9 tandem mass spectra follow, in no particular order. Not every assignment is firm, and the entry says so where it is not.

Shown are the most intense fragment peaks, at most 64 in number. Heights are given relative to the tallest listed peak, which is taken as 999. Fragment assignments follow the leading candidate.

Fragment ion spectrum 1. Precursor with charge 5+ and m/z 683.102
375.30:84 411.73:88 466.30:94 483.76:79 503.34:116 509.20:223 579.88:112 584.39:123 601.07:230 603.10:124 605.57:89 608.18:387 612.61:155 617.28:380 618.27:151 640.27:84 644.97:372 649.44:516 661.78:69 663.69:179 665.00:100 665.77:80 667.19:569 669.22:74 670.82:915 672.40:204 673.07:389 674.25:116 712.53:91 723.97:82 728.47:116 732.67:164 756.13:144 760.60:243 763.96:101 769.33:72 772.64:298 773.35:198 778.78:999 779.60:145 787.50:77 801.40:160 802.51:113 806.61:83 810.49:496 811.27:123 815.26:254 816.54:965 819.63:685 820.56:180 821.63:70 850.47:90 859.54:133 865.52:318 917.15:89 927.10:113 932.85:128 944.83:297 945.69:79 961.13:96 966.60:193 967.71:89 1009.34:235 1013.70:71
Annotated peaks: 778.78 is b22+++ | 819.63 is y7 | 865.52 is b24+++ | 944.83 is y18++ | 1009.34 is y19++ | 966.60 is y8 | 820.56 is y7 M+1 | 732.67 is y6 or y13++ | 503.34 is y4 | 967.71 is y8 M+1 | 375.30 is y3 | 483.76 is y8++
ID: HEAGHNW(+31.99)GSSHYEGGGRPEGPTIM(+15.99)SDNQLSR
Posterior probability: 0.65
Neutral mass: 3410.474 Da

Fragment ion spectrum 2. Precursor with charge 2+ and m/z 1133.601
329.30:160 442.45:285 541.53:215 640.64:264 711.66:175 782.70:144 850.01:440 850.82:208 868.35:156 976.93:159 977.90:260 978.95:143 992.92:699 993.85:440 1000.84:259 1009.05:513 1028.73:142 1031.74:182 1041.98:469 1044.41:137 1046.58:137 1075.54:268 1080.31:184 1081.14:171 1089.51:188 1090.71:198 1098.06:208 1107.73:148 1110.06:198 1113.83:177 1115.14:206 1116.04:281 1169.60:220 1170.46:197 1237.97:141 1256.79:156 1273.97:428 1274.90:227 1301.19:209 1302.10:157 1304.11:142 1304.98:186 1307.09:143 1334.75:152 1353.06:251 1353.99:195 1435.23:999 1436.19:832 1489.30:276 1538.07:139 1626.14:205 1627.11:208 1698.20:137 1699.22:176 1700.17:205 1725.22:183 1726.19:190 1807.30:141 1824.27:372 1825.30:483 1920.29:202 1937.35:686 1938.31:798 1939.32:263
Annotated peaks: 1938.31 is b19 M+1 | 992.92 is y10 | 1937.35 is b19 | 1825.30 is b18 M+1 | 993.85 is y10 M+1 | 1273.97 is b12 | 1824.27 is b18 | 442.45 is y4 | 640.64 is y6 | 1000.84 is a10 | 1353.06 is y13 | 1274.90 is b12 M+1 | 541.53 is y5 | 1627.11 is b16 M+1 | 1626.14 is b16 | 1920.29 is b19-NH3 | 1353.99 is y13 M+1 | 1726.19 is b17 M+1 | 1725.22 is b17 | 711.66 is y7 | 329.30 is y3 | 1256.79 is b12-NH3 | 782.70 is y8 | 1028.73 is b10 | 1237.97 is y12 | 1807.30 is b18-NH3 | 1538.07 is y15
ID: LIIDESGGQDNMPLAAVVLPGR isolated at M+1
Posterior probability: 0.90
Modified residues: none | Calculated monoisotopic mass: 2264.1835 Da | Neutral mass: 2265.187 Da (M+1 peak)

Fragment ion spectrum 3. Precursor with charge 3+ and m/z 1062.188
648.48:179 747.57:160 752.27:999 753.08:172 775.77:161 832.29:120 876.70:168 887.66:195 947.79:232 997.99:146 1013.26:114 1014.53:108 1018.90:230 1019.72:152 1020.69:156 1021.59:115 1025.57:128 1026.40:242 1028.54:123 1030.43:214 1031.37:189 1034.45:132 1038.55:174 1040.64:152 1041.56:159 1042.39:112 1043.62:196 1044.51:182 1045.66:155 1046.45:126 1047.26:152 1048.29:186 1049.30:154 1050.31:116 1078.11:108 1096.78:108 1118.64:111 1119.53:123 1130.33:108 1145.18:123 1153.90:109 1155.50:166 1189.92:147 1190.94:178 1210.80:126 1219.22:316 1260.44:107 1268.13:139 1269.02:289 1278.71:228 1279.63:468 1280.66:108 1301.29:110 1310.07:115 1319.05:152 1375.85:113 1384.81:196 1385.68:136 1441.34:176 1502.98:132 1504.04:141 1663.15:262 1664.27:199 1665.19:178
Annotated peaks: none
ID: not identified
Neutral mass: 3183.542 Da

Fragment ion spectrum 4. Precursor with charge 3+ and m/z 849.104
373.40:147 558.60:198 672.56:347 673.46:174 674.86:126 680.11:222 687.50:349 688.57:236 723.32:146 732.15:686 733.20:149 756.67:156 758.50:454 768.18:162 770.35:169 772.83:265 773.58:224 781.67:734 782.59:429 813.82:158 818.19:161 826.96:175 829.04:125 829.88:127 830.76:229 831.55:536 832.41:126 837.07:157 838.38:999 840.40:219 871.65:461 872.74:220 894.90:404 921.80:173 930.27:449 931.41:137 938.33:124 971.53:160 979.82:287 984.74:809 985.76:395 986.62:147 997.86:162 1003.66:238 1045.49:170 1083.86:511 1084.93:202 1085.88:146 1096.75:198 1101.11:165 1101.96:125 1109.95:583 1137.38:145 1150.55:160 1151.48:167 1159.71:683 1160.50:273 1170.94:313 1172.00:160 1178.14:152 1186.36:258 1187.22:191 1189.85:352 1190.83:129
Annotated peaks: 838.38 is y15++ | 984.74 is b9 | 781.67 is y14++ | 732.15 is y13++ | 1109.95 is y20++ | 1083.86 is b10 | 871.65 is b8 | 758.50 is b7 | 930.27 is y17++ | 894.90 is y16++ | 985.76 is b9 M+1 | 1189.85 is y10 | 687.50 is b6 | 672.56 is y6 | 1170.94 is b11 | 979.82 is y18++ | 1186.36 is b22++ | 1003.66 is y8 | 872.74 is b8 M+1 | 1084.93 is b10 M+1 | 558.60 is y5 | 673.46 is y6 M+1 | 1045.49 is y19++ | 1172.00 is b11 M+1 | 373.40 is y3 | 1190.83 is y10 M+1
ID: DIVEMVALIVSDAGEW(+31.99)LNGQVVR
Posterior probability: 0.85
Modified residues: dioxidation on W16 | Calculated monoisotopic mass: 2544.2894 Da | Neutral mass: 2544.290 Da

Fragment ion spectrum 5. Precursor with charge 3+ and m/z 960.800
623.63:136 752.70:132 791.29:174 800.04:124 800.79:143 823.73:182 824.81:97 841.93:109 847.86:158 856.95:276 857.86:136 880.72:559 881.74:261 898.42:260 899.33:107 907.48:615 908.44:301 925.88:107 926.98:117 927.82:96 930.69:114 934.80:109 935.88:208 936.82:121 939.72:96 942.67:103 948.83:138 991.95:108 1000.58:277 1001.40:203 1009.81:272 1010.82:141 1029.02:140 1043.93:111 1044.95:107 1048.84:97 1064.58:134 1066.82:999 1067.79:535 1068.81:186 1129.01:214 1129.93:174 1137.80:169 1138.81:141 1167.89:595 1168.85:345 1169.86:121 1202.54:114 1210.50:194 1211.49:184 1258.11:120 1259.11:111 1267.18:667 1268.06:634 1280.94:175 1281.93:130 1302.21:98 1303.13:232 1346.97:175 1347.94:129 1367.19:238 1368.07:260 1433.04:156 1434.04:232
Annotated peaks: 1066.82 is y10 | 1167.89 is y11 | 880.72 is y8 | 1067.79 is y10 M+1 | 1168.85 is y11 M+1 | 1009.81 is y9 | 881.74 is y8 M+1 | 1129.01 is b20++ | 935.88 is b16++ | 1210.50 is b21++ | 823.73 is y7 | 1280.94 is y12 | 1010.82 is y9 M+1 | 948.83 is b7 | 623.63 is y5 | 752.70 is y6 | 1281.93 is y12 M+1 | 930.69 is b7-H2O | 824.81 is y7 M+1
ID: LM(+15.99)WKPEFVTDYTAITGEGAEYIAEK isolated at M+2
Posterior probability: 0.90
Modified residues: oxidation on M2 | Calculated monoisotopic mass: 2877.3783 Da | Neutral mass: 2879.378 Da (M+2 peak)

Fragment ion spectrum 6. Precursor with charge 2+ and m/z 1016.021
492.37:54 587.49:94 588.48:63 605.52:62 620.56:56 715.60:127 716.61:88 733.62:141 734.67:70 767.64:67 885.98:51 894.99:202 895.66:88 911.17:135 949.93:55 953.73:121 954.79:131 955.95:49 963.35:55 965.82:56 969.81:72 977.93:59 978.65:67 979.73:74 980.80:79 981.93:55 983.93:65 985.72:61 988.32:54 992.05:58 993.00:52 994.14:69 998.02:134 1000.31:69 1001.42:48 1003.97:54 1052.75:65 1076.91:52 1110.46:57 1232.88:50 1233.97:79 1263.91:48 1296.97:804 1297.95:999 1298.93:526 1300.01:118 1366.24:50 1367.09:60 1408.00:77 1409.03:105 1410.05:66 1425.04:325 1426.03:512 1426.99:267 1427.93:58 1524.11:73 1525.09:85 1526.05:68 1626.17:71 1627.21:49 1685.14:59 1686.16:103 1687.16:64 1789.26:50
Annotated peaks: 1296.97 is y11 | 1425.04 is y12 | 733.62 is b6 | 715.60 is b6-H2O | 953.73 is y8 | 587.49 is b5-H2O | 1525.09 is y13 M+1 | 1408.00 is y12-NH3 | 1524.11 is y13 | 734.67 is b6 M+1 | 767.64 is y7 | 1052.75 is y9 | 605.52 is b5 | 1685.14 is b14 | 977.93 is b8 | 620.56 is y6 | 492.37 is y4 | 1076.91 is b9
ID: LQYTVQPM(+15.99)VWFGAFPTK isolated at M+2
Posterior probability: 0.99
Modified residues: oxidation on M8 | Calculated monoisotopic mass: 2028.0179 Da | Neutral mass: 2030.027 Da (M+2 peak)

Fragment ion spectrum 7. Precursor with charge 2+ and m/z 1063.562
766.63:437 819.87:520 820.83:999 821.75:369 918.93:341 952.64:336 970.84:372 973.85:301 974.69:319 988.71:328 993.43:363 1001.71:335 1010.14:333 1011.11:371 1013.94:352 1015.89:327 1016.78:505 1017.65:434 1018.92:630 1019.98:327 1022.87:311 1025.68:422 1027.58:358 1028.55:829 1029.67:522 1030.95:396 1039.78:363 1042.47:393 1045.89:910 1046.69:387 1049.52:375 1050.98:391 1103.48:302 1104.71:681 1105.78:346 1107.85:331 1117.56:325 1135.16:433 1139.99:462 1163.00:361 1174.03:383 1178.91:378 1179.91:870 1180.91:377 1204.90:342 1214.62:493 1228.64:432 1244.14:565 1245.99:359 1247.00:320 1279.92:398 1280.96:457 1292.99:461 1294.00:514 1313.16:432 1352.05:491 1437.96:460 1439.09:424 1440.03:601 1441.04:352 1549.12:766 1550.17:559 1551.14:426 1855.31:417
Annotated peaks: 1179.91 is y10 | 1440.03 is y12 | 1292.99 is y11 | 766.63 is y6 | 1180.91 is y10 M+1 | 1441.04 is y12 M+1 | 952.64 is y8
ID: IALDSWFLINSVHDIEPR isolated at M+1
Posterior probability: 0.40
Neutral mass: 2125.109 Da (M+1 peak)

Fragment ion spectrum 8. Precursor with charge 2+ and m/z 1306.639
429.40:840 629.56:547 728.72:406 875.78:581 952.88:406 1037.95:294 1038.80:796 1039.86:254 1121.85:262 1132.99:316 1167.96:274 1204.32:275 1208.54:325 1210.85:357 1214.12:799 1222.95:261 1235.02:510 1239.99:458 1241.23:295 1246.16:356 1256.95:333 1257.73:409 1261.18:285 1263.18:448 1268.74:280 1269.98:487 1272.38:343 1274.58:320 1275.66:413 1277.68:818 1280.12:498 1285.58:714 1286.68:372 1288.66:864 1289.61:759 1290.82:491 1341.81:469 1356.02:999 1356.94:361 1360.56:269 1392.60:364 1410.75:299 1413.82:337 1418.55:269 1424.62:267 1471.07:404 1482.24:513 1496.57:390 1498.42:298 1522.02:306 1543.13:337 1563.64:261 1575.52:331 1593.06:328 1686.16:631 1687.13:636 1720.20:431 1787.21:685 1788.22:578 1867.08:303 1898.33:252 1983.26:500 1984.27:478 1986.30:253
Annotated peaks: 1356.02 is y12 | 429.40 is y4 | 1038.80 is y9 | 1787.21 is y16 | 1687.13 is y15 M+1 | 1686.16 is y15 | 875.78 is y8 | 1788.22 is y16 M+1 | 629.56 is y6 | 1983.26 is b19 | 1984.27 is b19 M+1 | 728.72 is y7 | 1471.07 is y13 | 1356.94 is y12 M+1 | 1256.95 is b13 | 1268.74 is y11 | 1167.96 is y10 | 1039.86 is y9 M+1 | 1986.30 is y18 | 1898.33 is y17-NH3
ID: QGGVGLNAQTSQDSTEYFVSLPANK isolated at M+1
Posterior probability: 0.98
Modified residues: none | Calculated monoisotopic mass: 2610.2562 Da | Neutral mass: 2611.263 Da (M+1 peak)

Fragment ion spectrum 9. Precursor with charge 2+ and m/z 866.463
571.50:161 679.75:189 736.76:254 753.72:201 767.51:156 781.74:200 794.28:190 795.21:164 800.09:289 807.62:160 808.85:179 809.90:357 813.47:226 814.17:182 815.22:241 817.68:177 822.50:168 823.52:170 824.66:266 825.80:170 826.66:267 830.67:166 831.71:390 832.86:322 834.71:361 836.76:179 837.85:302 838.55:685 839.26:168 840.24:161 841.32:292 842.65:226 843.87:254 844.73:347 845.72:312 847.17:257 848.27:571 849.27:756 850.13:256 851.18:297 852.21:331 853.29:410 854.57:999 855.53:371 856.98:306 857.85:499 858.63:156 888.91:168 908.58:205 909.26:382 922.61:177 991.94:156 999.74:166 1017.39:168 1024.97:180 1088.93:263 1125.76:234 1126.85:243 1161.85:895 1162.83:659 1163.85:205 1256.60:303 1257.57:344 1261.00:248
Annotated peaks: none
ID: unidentified
Neutral mass: 1730.911 Da

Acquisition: Biological source: Selaginella moellendorffii. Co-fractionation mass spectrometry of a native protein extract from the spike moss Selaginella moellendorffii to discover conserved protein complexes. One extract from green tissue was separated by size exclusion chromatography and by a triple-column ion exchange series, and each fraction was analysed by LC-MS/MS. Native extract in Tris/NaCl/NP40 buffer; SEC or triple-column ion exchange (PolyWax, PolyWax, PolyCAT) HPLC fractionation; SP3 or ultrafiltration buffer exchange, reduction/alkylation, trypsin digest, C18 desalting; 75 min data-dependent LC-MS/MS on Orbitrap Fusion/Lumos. Peptides were produced with trypsin as the protease. The spectra were recorded on Orbitrap Fusion Lumos. The fragment scans are low resolution (about ±0.5 m/z).